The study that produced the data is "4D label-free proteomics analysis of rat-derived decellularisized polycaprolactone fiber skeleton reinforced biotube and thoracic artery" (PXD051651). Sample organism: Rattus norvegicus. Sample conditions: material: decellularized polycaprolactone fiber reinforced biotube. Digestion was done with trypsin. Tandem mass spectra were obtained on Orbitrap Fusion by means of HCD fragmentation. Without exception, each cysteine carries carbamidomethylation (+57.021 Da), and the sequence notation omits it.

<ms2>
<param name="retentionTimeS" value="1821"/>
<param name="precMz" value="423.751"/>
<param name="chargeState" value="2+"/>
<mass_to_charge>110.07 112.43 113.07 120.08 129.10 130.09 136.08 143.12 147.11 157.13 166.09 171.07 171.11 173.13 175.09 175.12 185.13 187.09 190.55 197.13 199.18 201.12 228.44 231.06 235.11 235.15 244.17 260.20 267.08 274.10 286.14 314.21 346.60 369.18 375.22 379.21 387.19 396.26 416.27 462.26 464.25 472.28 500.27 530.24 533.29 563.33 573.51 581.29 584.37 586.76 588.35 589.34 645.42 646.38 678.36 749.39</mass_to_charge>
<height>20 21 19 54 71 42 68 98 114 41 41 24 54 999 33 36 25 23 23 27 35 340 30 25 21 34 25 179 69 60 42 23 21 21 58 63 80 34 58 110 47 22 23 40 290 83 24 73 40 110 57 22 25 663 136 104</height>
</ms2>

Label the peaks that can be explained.
129.10 is y1-H2O | 130.09 is y1-NH3 | 147.11 is y1 | 157.13 is internal LA-CO | 173.13 is a2 | 185.13 is internal LA | 201.12 is b2 | 260.20 is y2 | 274.10 is internal ASD | 314.21 is b3 | 375.22 is y3 | 387.19 is internal LASD | 462.26 is y4 | 472.28 is b5 | 533.29 is y5 | 646.38 is y6

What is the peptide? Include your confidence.
SLLASDLK (confidence 99%)

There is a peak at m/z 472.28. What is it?
Ion b5 is the peak at m/z 472.28: the first 5 residues (SLLAS), charge 1+.